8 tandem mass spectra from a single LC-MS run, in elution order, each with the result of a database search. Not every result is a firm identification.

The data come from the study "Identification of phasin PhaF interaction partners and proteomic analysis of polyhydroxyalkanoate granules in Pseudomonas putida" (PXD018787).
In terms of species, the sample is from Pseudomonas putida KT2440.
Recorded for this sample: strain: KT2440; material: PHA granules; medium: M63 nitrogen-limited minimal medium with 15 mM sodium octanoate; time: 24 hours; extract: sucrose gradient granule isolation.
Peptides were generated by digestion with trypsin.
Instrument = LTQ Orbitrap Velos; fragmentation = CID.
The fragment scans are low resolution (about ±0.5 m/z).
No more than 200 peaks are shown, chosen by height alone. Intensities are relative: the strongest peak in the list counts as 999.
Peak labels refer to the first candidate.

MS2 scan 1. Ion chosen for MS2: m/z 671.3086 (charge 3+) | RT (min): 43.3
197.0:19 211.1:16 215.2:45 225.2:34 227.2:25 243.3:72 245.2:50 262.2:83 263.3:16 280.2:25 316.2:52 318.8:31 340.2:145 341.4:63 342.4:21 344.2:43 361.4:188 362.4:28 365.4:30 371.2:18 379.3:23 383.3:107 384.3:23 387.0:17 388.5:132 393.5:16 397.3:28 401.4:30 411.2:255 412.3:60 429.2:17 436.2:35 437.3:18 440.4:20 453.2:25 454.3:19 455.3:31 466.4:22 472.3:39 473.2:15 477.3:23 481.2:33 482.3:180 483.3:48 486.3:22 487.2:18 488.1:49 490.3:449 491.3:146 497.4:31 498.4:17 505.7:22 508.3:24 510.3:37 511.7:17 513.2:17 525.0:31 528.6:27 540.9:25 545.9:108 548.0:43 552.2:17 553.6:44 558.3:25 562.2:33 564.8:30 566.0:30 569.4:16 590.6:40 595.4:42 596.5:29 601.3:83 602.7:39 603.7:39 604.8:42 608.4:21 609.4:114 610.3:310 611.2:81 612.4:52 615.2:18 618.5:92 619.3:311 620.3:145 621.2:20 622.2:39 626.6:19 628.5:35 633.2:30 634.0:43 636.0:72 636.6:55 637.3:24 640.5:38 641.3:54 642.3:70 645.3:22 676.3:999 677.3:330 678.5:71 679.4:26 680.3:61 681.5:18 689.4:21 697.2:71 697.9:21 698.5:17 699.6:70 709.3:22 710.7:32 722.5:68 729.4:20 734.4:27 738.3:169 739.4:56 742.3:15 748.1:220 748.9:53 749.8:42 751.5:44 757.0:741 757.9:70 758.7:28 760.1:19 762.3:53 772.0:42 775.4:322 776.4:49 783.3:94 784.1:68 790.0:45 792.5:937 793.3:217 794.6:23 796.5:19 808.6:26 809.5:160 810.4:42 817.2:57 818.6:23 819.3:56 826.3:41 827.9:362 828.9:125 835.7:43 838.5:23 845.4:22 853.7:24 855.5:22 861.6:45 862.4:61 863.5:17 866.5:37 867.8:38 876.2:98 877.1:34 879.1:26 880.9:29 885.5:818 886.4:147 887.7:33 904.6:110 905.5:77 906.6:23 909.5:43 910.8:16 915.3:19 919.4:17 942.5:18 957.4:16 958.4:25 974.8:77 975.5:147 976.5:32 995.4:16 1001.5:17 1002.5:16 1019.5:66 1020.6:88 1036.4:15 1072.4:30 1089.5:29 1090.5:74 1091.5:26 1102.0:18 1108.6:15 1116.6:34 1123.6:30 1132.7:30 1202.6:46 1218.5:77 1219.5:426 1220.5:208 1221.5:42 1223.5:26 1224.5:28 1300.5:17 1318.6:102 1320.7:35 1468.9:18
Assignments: 262.2: y2 +SR | 361.4: y3 +V | 490.3: y4 +E | 619.3: y5 +E | 676.3: y6 +G | 775.4: y7 +V | 388.5: y7++ | 904.6: y8 +E | 1019.5: y9 +D | 757.0: y13++ | 792.5: y14++ +A | 827.9: y15++ +A | 885.5: y16++ +D | 876.2: b16++ | 601.3: y5-H2O | 748.1: y13-H2O++ | 783.3: y14-H2O++ | 225.2: b2-H2O | 340.2: b3-H2O | 411.2: b4-H2O | 482.3: b5-H2O | 734.4: b7-H2O | 862.4: b8-H2O | 975.5: b9-H2O | 545.9: b10-H2O++ | 1219.5: b11-H2O | 610.3: b11-H2O++ | 1318.6: b12-H2O | 362.4: y3 iso1 | 412.3: b4-H2O iso1 | 483.3: b5-H2O iso1 | 491.3: y4 iso1 | 620.3: y5 iso1 | 677.3: y6 iso1 | 776.4: y7 iso1 | 863.5: b8-H2O iso1 | 905.5: y8 iso1 | 1220.5: b11-H2O iso1
ID: ELDAAN(+0.98)HQLDEVGEEVSR [45%] or ELDAANHQ(+0.98)LDEVGEEVSR [45%]
Positional isomers that this scan does not fully resolve.

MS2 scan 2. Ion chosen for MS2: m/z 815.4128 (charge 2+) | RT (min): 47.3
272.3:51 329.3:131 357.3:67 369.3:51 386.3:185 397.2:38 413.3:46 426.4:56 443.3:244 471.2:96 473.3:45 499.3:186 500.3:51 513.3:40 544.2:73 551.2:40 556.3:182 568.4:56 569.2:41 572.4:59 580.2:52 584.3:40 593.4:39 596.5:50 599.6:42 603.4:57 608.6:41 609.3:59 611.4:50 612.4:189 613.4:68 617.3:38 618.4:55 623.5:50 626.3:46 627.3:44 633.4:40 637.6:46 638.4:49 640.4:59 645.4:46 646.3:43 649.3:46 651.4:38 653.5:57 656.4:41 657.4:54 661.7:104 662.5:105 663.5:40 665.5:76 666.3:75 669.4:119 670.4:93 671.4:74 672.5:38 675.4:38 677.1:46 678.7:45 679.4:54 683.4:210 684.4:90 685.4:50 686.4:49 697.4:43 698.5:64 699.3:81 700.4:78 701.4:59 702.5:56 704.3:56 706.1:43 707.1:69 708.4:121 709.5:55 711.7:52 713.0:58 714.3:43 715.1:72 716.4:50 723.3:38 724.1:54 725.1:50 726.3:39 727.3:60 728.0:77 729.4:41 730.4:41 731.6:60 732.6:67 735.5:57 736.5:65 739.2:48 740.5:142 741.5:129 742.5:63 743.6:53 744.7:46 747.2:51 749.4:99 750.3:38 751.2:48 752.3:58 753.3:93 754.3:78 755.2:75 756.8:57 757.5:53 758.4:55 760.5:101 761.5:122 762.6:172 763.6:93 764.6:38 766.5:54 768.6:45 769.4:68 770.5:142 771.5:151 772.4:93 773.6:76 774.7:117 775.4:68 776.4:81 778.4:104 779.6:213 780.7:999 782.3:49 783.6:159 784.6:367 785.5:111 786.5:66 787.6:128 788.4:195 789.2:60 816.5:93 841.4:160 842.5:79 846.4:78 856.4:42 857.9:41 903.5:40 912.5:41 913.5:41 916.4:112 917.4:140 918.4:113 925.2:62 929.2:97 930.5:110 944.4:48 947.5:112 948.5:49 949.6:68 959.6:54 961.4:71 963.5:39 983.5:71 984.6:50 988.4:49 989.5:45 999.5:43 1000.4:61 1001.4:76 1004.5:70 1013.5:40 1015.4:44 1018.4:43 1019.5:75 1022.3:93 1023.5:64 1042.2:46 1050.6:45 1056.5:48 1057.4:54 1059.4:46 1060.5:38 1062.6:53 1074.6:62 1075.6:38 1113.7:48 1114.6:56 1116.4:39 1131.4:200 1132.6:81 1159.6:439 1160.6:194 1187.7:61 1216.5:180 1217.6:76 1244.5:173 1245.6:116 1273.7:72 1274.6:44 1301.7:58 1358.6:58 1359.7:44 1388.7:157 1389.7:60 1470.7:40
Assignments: 386.3: y3 +NPR | 499.3: y4 +I | 612.4: y5 +I | 784.6: y7 +TA | 1062.6: y9 +DY | 1159.6: y10 +P | 1273.7: y11 +N | 1388.7: y12 +D | 357.3: b3 +(+57.02)-IAD | 471.2: b4 +N | 568.4: b5 +P | 846.4: b7 +DY | 1018.4: b9 +TA | 1131.4: b10 +I | 1244.5: b11 +I | 1358.6: b12 +N | 551.2: b5-NH3 | 1000.4: b9-H2O | 329.3: a3 | 443.3: a4 | 683.4: y6 or b6 | 930.5: b8-NH3 or y8-NH3 | 947.5: b8 or y8 | 500.3: y4 iso1 | 613.4: y5 iso1 | 785.5: y7 iso1 | 1132.6: b10 iso1 | 1160.6: y10 iso1 | 1245.6: b11 iso1 | 1274.6: y11 iso1 | 1359.7: b12 iso1 | 1389.7: y12 iso1
ID: (+57.02)-IADNPDYTAIINPR [70%] or none of these [30%]

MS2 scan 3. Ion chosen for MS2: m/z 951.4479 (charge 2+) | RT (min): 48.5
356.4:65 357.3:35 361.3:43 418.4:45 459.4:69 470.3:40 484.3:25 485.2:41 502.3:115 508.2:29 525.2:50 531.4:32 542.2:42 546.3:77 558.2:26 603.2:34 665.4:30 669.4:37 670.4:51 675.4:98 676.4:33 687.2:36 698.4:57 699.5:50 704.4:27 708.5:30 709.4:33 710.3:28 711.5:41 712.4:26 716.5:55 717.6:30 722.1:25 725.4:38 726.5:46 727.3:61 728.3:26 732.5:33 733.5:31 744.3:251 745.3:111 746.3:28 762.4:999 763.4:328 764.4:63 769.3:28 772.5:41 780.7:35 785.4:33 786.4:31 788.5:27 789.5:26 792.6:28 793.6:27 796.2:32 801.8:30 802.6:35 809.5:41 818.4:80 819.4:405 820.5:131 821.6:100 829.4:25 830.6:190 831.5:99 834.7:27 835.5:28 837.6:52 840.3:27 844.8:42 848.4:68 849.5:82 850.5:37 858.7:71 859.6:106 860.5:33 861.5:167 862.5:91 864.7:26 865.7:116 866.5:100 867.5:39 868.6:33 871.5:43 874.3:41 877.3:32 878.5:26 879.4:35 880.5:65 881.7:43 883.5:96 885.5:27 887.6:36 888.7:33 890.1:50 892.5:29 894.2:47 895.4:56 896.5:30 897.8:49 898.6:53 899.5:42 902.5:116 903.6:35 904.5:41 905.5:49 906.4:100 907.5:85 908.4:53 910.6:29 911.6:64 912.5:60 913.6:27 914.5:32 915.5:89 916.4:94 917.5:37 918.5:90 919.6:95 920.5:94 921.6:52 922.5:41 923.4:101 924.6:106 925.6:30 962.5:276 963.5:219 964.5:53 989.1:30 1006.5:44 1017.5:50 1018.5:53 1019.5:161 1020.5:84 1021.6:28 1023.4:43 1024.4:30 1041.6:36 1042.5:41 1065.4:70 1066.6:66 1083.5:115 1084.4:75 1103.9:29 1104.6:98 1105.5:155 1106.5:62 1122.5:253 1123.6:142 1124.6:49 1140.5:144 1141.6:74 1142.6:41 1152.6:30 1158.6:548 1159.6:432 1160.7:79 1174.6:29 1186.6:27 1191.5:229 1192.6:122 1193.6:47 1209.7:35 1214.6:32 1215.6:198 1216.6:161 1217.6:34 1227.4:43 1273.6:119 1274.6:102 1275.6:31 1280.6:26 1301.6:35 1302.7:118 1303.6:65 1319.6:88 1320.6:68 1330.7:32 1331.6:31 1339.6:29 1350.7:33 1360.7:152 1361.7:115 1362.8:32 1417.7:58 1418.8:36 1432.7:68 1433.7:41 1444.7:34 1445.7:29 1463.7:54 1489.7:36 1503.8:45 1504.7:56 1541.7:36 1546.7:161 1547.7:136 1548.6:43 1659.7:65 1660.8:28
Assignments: 546.3: y4 | 675.4: y5 +E | 762.4: y6 +S | 861.5: y7 +V | 962.5: y8 +T | 1158.6: y10 +PV | 1273.6: y11 +D | 1360.7: y12 +S | 1489.7: y13 +E | 1546.7: y14 +G | 830.6: y15++ +I | 542.2: b5 | 744.3: b7 +SD | 1140.5: b11 | 1541.7: b15 | 525.2: b5-NH3 | 727.3: b7-NH3 | 923.4: b9-NH3 | 1122.5: b11-H2O | 1339.6: b13-NH3 | 676.4: y5 iso1 | 728.3: b7-NH3 iso1 | 763.4: y6 iso1 | 862.5: y7 iso1 | 1159.6: y10 iso1 | 1274.6: y11 iso1 | 1361.7: y12 iso1 | 1547.7: y14 iso1
ID: (+57.02)-GQIGESDPVTVSENAWR [65%] or none of these [35%]

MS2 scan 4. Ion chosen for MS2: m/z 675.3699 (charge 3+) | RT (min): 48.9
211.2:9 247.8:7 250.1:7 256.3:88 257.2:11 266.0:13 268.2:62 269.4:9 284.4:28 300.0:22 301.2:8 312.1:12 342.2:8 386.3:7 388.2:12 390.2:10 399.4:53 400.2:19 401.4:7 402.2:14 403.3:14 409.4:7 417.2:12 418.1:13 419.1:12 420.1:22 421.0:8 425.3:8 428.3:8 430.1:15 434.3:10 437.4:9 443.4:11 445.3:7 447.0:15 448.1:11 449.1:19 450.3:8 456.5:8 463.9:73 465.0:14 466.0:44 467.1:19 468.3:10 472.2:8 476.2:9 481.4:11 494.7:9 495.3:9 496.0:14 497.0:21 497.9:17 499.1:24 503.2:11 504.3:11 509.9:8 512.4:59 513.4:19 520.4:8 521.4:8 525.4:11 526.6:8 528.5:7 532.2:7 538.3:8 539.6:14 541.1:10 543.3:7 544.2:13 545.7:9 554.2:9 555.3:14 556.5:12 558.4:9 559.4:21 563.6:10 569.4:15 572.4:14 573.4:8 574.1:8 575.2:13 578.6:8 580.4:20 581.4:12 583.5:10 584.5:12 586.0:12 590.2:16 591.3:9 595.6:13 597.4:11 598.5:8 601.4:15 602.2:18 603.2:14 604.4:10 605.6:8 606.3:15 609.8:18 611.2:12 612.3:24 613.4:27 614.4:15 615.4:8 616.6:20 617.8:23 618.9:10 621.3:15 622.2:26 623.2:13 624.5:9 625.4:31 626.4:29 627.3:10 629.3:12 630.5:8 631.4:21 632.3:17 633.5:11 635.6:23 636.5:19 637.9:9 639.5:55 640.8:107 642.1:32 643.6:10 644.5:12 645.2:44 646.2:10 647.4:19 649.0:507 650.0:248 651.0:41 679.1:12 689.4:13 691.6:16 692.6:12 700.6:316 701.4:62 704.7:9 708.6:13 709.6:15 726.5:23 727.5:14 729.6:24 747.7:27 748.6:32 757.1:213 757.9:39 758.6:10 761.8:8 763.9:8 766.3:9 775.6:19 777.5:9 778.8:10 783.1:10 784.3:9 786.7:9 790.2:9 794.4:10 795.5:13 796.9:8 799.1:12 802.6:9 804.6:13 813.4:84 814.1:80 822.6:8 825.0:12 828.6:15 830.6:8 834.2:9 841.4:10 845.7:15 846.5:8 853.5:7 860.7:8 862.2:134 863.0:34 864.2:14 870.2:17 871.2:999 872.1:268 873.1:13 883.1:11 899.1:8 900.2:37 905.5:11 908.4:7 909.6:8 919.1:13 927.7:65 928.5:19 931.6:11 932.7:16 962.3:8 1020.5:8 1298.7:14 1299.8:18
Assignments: 700.6: y13++ | 757.1: y14++ +L | 813.4: y15++ +L | 871.2: y16++ +D | 927.7: y17++ +I | 284.4: b2 +(+57.02)-LI | 399.4: b3 +D | 512.4: b4 +L | 625.4: b5 +L | 726.5: b6 +T | 640.8: y12-H2O++ | 862.2: y16-H2O++ | 256.3: a2 | 400.2: b3 iso1 | 513.4: b4 iso1 | 727.5: b6 iso1
ID: (+57.02)-LIDLLTPGNANAEEQLKK [85%] or none of these [15%]
Mass error: -3.5 ppm | Intensity explained: 38% | Residues whose order the peaks leave open: P7-K18

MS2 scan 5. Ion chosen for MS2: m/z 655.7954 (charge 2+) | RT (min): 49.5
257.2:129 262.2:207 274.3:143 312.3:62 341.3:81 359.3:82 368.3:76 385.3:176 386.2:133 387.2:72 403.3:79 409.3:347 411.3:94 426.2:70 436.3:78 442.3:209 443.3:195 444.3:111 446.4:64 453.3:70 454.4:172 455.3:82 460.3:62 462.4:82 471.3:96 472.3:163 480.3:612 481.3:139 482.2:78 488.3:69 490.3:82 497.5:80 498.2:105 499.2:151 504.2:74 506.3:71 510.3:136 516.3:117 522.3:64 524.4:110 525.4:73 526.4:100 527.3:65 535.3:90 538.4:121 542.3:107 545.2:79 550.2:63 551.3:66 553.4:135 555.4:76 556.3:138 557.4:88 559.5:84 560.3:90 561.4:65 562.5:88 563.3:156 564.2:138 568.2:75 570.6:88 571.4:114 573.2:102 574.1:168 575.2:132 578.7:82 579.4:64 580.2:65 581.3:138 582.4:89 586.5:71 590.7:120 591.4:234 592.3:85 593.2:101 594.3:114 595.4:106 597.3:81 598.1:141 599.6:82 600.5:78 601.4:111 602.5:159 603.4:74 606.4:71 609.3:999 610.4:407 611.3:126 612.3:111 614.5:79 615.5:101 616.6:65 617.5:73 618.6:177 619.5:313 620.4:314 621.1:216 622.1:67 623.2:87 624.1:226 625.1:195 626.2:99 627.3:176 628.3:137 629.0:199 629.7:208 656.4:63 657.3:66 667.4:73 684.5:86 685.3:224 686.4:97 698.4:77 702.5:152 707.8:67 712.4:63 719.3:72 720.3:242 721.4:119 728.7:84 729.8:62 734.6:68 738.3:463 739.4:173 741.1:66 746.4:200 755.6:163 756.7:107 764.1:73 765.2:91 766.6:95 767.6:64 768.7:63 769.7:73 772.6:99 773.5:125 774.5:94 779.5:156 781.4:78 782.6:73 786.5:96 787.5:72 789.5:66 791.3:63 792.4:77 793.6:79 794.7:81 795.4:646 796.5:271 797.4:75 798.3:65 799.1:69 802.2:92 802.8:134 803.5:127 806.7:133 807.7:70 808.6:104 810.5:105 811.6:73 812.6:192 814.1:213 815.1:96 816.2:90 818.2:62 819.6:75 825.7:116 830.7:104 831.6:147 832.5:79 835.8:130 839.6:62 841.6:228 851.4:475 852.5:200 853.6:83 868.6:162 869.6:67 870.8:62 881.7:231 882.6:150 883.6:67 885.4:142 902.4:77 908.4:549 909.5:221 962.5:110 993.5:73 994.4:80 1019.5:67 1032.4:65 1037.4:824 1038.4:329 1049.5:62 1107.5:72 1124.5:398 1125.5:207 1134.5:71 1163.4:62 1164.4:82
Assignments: 262.2: y2 +DK | 409.3: y3 +F | 480.3: y4 +A | 609.3: y5 +E | 738.3: y6 +E | 851.4: y7 +L | 1037.4: y8 +E(+57.02) | 1124.5: y9 +S | 274.3: b2 +WS | 460.3: b3 +E(+57.02) | 573.2: b4 +L | 702.5: b5 +E | 902.4: b7 +EA | 1049.5: b8 +F | 1164.4: b9 +D | 1019.5: y8-H2O | 555.4: b4-H2O | 481.3: y4 iso1 | 610.4: y5 iso1 | 739.4: y6 iso1 | 852.5: y7 iso1 | 1038.4: y8 iso1 | 1125.5: y9 iso1
ID: WSE(+57.02)LEEAFDK [45%] or WSELE(+57.02)EAFDK [30%] or none of these [25%]
Positional isomers that this scan does not fully resolve.

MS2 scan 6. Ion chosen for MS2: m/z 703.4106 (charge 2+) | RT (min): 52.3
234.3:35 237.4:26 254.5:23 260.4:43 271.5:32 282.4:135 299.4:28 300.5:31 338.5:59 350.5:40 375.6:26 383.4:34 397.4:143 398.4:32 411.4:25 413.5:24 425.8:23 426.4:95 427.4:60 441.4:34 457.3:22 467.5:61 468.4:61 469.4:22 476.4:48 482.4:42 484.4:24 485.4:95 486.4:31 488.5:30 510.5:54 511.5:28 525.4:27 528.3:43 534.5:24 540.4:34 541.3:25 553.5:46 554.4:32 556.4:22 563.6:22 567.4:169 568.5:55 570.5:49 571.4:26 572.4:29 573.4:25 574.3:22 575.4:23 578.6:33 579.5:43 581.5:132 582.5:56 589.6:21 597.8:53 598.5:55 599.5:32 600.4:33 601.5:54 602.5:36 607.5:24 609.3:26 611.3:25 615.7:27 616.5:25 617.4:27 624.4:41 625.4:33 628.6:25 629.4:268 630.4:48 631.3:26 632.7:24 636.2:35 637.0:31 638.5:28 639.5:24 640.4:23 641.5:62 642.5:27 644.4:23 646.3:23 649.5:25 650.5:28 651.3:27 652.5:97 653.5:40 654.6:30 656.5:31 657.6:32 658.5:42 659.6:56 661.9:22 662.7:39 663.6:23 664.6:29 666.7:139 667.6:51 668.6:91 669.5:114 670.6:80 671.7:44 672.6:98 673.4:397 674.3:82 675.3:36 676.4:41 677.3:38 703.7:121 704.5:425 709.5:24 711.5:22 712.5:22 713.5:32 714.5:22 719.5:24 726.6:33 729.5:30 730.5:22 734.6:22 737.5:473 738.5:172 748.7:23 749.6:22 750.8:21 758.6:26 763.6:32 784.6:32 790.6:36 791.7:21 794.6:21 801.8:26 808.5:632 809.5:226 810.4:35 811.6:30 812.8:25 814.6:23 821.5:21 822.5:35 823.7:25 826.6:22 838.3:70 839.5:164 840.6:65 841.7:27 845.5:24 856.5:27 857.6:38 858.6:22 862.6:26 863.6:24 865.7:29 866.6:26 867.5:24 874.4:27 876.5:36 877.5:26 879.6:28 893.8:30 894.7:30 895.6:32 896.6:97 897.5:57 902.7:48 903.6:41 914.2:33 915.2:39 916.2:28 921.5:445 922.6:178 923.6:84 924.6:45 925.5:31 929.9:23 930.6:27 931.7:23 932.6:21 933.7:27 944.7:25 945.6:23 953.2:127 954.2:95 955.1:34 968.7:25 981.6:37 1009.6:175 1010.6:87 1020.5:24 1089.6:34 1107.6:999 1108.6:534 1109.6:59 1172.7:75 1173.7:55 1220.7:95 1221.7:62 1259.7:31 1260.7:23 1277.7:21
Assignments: 397.4: y3 +YSK | 567.4: y5 +GI | 737.5: y7 +GL | 808.5: y8 +A | 921.5: y9 +L | 1107.6: y10 +W | 1220.7: y11 +I | 485.4: b3 +(+57.02)-KIW | 669.5: b5 +LA | 726.6: b6 +G | 839.5: b7 +L | 896.6: b8 +G | 1009.6: b9 +I | 719.5: y7-H2O | 581.5: b4-NH3 | 652.5: b5-NH3 | 709.5: b6-NH3 | 822.5: b7-NH3 | 879.6: b8-NH3 | 457.3: a3 | 570.5: a4 | 641.5: a5 | 398.4: y3 iso1 | 486.4: b3 iso1 | 568.5: y5 iso1 | 582.5: b4-NH3 iso1 | 653.5: b5-NH3 iso1 | 738.5: y7 iso1 | 809.5: y8 iso1 | 840.6: b7 iso1 | 897.5: b8 iso1 | 922.6: y9 iso1 | 1010.6: b9 iso1 | 1108.6: y10 iso1 | 1221.7: y11 iso1
ID: (+57.02)-KIWLAGLGIYSK [55%] or K(+57.02)IWLAGLGIYSK [30%]
Positional isomers that this scan does not fully resolve.

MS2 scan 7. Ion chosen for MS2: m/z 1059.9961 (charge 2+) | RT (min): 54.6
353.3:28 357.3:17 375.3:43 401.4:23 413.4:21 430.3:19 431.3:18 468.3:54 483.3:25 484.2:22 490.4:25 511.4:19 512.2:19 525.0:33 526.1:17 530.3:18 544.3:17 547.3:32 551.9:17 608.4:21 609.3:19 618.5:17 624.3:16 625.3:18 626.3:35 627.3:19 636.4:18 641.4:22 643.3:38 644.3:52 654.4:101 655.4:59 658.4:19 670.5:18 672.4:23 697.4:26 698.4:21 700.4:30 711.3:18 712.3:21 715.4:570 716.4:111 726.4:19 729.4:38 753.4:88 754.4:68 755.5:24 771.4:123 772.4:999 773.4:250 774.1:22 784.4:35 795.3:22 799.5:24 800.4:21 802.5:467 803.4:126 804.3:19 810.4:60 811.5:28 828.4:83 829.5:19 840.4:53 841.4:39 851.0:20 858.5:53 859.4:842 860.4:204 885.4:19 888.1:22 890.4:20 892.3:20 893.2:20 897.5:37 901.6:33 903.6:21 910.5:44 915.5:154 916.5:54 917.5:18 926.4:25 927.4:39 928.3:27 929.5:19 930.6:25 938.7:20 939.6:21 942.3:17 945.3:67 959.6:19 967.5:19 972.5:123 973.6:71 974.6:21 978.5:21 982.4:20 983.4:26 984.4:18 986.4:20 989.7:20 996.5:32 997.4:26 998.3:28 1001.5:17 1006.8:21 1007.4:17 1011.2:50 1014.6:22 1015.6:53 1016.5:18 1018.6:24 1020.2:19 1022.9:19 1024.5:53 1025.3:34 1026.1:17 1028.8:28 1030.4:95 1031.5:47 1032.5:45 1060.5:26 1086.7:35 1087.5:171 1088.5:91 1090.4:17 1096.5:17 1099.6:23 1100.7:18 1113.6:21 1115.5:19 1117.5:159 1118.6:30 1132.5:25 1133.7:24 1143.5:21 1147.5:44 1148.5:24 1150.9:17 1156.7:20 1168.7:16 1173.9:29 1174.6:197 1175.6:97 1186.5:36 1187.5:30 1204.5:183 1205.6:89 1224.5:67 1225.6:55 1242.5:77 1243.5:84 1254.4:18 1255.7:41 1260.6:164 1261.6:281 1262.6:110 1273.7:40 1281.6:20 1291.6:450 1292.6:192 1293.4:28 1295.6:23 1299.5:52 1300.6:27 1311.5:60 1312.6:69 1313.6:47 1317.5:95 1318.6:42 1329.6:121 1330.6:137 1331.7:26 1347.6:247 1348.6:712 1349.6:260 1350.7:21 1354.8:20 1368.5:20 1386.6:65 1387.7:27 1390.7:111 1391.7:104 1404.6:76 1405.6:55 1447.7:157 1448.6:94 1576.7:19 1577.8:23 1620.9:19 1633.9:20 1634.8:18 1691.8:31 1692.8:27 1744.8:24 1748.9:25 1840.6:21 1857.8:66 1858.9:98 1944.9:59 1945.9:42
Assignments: 375.3: y3 +ISR | 490.4: y4 +D | 715.4: y6 +PQ | 802.5: y7 +S | 915.5: y8 +L | 1087.5: y9 +D(+57.02) | 1174.6: y10 +S | 1261.6: y11 +S | 1348.6: y12 +S | 1447.7: y13 +V | 1748.9: y15 +DW | 672.4: b5 | 771.4: b6 +V | 858.5: b7 +S | 1204.5: b10 +SSD(+57.02) | 1317.5: b11 +L | 1404.6: b12 +S | 1744.8: b15 +PQD | 1857.8: b16 +I | 1944.9: b17 +S | 697.4: y6-H2O | 784.4: y7-H2O | 897.5: y8-H2O | 1330.6: y12-H2O | 1858.9: y16-H2O | 468.3: b4-H2O | 654.4: b5-H2O | 753.4: b6-H2O | 840.4: b7-H2O | 927.4: b8-H2O | 1186.5: b10-H2O | 1299.5: b11-H2O | 1386.6: b12-H2O | 644.3: a5 | 716.4: y6 iso1 | 803.4: y7 iso1 | 916.5: y8 iso1 | 1088.5: y9 iso1 | 1175.6: y10 iso1 | 1205.6: b10 iso1 | 1262.6: y11 iso1 | 1318.6: b11 iso1 | 1349.6: y12 iso1 | 1405.6: b12 iso1 | 1448.6: y13 iso1 | 1945.9: b17 iso1
ID: ELQDWVSSSD(+57.02)LSPQDISR [75%] or none of these [25%]

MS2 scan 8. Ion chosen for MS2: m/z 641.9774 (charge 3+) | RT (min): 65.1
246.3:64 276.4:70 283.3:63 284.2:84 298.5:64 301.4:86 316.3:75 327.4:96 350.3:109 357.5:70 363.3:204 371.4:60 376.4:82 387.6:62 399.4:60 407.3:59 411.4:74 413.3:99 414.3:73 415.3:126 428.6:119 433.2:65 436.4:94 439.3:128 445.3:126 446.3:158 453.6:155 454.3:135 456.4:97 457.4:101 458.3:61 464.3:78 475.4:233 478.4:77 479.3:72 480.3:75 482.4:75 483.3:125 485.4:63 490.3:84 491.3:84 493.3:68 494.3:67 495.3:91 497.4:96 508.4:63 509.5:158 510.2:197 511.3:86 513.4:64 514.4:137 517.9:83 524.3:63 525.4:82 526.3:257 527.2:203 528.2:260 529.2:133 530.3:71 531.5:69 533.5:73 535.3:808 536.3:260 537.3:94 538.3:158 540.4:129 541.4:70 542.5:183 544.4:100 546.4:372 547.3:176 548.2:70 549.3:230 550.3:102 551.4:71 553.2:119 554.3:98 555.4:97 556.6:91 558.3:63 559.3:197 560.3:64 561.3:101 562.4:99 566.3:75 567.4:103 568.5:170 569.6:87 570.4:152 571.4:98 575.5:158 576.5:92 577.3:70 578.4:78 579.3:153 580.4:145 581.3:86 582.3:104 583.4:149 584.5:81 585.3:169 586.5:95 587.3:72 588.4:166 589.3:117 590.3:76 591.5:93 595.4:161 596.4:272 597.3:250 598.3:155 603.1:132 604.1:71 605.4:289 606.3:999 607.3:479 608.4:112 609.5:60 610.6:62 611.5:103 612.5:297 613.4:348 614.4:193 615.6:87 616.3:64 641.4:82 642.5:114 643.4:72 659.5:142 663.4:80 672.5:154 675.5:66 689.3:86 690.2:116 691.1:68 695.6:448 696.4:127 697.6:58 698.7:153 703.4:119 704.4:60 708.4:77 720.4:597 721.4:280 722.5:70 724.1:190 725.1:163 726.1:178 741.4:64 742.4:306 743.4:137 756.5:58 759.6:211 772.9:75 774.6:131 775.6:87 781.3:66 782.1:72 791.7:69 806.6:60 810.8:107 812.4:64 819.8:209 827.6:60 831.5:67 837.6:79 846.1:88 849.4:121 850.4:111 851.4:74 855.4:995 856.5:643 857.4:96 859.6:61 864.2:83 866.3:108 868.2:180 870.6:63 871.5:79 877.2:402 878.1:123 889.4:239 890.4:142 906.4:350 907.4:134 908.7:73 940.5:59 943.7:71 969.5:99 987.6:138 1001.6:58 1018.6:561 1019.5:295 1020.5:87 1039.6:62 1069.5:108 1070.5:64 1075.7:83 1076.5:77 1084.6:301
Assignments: 363.3: y3 +STR | 535.3: y4 +D(+57.02) | 606.3: y5 +A | 720.4: y6 +N | 906.4: y7 +W | 1069.5: y8 +Y | 514.4: b5 | 742.4: b7 +DI | 855.4: b8 +L | 1018.6: b9 +Y | 603.1: b10++ +W | 695.6: b12++ +NA | 889.4: y7-NH3 | 536.3: y4 iso1 | 607.3: y5 iso1 | 721.4: y6 iso1 | 743.4: b7 iso1 | 856.5: b8 iso1 | 890.4: y7-NH3 iso1 | 907.4: y7 iso1 | 1019.5: b9 iso1 | 1070.5: y8 iso1
ID: TPPAFDILYWNAD(+57.02)STR [75%] or none of these [25%]